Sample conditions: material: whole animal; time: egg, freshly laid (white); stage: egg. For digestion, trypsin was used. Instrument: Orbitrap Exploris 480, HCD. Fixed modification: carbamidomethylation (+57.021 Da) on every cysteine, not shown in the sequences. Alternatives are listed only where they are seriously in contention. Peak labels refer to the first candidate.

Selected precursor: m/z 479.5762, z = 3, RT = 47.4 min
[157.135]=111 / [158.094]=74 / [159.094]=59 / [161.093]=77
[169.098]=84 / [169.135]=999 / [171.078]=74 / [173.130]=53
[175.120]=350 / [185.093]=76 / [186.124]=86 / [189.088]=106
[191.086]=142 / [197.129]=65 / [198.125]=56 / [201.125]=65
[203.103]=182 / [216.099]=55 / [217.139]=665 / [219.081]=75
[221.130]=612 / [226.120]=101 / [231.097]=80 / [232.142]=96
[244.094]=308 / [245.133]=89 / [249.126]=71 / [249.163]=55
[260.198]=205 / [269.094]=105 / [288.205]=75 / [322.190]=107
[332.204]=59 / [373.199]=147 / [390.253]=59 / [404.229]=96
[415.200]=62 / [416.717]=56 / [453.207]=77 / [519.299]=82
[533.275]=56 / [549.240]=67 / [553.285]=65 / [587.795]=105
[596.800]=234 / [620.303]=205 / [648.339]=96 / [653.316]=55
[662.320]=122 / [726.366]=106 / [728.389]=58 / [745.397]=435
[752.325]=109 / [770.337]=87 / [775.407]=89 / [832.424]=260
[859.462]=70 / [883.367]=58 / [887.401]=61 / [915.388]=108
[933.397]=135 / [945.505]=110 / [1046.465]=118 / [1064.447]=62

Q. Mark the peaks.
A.
- 175.120: y1
- 390.253: y3
- 519.299: y4
- 648.339: y5
- 745.397: y6
- 373.199: y6++
- 832.424: y7
- 416.717: y7++
- 945.505: y8
- 249.126: b2
- 158.094: y1-NH3
- 221.130: a2

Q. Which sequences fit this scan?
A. TFDQLSPEESKR, probability 99%